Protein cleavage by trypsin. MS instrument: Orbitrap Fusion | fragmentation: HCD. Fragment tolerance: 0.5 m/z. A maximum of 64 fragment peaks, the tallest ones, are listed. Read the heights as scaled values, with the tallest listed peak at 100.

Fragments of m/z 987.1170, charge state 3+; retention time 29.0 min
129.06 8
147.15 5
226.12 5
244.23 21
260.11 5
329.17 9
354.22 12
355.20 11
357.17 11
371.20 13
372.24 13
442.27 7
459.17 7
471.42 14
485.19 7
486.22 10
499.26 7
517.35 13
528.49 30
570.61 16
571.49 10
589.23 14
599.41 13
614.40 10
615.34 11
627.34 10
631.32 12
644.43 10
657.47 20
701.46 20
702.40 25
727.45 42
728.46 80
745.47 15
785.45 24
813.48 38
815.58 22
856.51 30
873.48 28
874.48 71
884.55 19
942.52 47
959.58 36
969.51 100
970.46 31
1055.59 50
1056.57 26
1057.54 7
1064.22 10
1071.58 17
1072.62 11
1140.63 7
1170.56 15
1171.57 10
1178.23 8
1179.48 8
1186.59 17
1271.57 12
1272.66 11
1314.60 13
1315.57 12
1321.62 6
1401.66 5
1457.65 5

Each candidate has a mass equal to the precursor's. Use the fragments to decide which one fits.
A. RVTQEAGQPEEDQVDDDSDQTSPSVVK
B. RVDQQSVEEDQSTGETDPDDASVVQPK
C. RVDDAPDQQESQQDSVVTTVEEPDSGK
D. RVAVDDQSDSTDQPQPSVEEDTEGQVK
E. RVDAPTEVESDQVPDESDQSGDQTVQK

Choose B, RVDQQSVEEDQSTGETDPDDASVVQPK. Compare the matched b and y ions: 8 for A, 24 for B, 5 for C, 5 for D and 9 for E.

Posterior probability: 0.99
Matched peaks: 147.15 = y1, 226.12 = y2-H2O, 244.23 = y2, 329.17 = y6++, 354.22 = b3-NH3 or y3-H2O, 371.20 = b3, 372.24 = y3, 471.42 = y4, 499.26 = b4, 528.49 = y10++, 599.41 = a5, 627.34 = b5, 657.47 = y6, 728.46 = y7, 785.45 = a7, 813.48 = b7, 942.52 = b8, 1055.59 = y10, 1056.57 = y10 M+1, 1071.58 = b9, 1072.62 = b9 M+1, 1170.56 = y11, 1171.57 = y11 M+1, 1186.59 = b10, 1271.57 = y12, 1272.66 = y12 M+1, 1314.60 = b11, 1315.57 = b11 M+1, 1401.66 = b12, 1457.65 = y14